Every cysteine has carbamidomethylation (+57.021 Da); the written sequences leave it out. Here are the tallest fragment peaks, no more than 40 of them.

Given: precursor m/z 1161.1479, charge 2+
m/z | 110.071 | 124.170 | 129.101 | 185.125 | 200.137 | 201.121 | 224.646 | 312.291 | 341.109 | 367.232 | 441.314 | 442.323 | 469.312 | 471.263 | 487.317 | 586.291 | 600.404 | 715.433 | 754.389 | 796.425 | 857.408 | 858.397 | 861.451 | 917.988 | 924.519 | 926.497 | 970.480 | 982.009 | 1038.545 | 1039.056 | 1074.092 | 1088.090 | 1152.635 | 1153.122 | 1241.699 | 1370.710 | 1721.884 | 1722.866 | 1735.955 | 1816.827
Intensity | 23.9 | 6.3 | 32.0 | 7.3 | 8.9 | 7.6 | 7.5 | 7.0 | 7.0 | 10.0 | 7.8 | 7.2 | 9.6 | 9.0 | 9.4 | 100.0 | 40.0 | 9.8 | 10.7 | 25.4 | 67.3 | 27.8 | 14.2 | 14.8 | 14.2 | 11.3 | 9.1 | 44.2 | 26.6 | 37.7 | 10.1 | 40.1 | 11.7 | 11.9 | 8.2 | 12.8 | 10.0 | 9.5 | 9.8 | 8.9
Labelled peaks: {"Imm-H": 110.071, "y1-H2O+": 129.101, "y4-H2O+": 469.312, "b4+": 471.263, "y4+": 487.317, "b5+": 586.291, "y5+": 600.404, "y6+": 715.433, "b7+": 796.425, "b15++": 861.451, "b16++": 917.988, "b8+": 924.519, "b17++": 982.009, "b19++": 1088.090, "parent-NH3++": 1152.635, "b11+": 1241.699, "b15+": 1721.884}
Call: SVQRDPIKGFLEHVDLQLVK
Probability correct: 99%
PTMs: none | Monoisotopic mass: 2320.2903 Da | Bond coverage: 10 of 19 | Protein's organism: Streptomyces coelicolor

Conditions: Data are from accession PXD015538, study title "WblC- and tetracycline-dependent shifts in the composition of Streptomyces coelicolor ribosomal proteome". The specimen is from Streptomyces coelicolor A3(2). Conditions of this sample: strain: A3(2); material: 70S ribosome fraction; genotype: wild type; treatment: untreated. The peptides come from proteins digested with trypsin. The measurements used Q Exactive as the mass spectrometer and HCD for fragmentation.